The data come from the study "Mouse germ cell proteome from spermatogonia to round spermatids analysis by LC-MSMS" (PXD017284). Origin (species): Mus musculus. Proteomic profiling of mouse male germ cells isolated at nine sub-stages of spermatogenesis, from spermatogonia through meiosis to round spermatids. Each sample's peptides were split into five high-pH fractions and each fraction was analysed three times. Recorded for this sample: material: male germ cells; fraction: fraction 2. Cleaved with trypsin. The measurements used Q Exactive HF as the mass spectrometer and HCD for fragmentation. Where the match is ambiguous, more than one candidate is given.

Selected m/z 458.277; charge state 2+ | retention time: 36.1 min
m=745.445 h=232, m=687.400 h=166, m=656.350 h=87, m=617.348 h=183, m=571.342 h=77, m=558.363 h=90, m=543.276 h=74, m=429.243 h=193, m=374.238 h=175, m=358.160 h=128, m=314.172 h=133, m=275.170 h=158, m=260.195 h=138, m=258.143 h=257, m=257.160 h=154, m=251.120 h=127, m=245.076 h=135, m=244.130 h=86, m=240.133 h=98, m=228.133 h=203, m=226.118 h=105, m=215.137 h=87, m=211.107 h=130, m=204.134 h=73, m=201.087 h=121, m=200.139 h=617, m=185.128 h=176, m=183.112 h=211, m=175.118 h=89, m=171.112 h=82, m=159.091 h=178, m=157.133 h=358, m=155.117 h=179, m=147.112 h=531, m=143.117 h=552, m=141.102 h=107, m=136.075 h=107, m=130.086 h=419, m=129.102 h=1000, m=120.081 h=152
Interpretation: GLKDELLK
Probability: 0.99
Modifications: none
Share of listed intensity explained: 42%
Protein: Switch-associated protein 70 (Swap70, Q6A028)
Position in protein: 3-10
Organism: Mus musculus
Measured neutral mass: 914.539 Da
Stretches of unproven order: G1-L2, D4-E5
Labelled peaks: 129.102 [y1-H2O]; 143.117 [a2]; 147.112 [y1]; 130.086 [y1-NH3]; 745.445 [y6]; 617.348 [y5]; 260.195 [y2]; 358.160 [internal-DEL]; 656.350 [b6]; 171.112 [b2]; 543.276 [b5]